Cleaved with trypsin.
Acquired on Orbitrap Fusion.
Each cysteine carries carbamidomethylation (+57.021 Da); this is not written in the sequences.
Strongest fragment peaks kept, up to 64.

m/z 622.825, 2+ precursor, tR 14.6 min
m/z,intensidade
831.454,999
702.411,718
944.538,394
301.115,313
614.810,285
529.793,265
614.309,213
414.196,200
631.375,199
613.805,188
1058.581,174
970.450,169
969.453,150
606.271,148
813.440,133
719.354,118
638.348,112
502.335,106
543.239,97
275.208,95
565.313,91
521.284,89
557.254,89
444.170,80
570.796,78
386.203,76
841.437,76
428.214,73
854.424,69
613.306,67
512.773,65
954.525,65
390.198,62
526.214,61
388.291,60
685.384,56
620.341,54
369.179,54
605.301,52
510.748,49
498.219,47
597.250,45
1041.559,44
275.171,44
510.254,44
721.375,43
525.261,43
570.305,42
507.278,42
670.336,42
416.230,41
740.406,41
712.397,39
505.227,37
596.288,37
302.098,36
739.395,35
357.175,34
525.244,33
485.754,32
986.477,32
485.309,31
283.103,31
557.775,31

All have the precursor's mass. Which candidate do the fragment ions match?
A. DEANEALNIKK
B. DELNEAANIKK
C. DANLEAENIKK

DANLEAENIKK, choice C. Count of matched b and y ions: 5 for A, 5 for B and 15 for C.

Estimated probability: 99%
Fragment annotation:
y2 +KK	275.208
y3 +I	388.291
y4 +N	502.335
y5 +E	631.375
y6 +A	702.411
y7 +E	831.454
y7++	416.230
y8 +L	944.538
y9 +N	1058.581
y9++	529.793
y10++ +A	565.313
b3 +DAN	301.115
b4 +L	414.196
b5 +E	543.239
b9	970.450
y4-NH3	485.309
y6-NH3	685.384
y7-H2O	813.440
y9-NH3	1041.559
y9-NH3++	521.284
b3-H2O	283.103
b5-NH3	526.214
b6-NH3	597.250
a4	386.203
precursor-NH3++	614.309
internal NLE	357.175
internal ANLE	428.214
internal EAEN	444.170
precursor-NH3++ M+1	614.810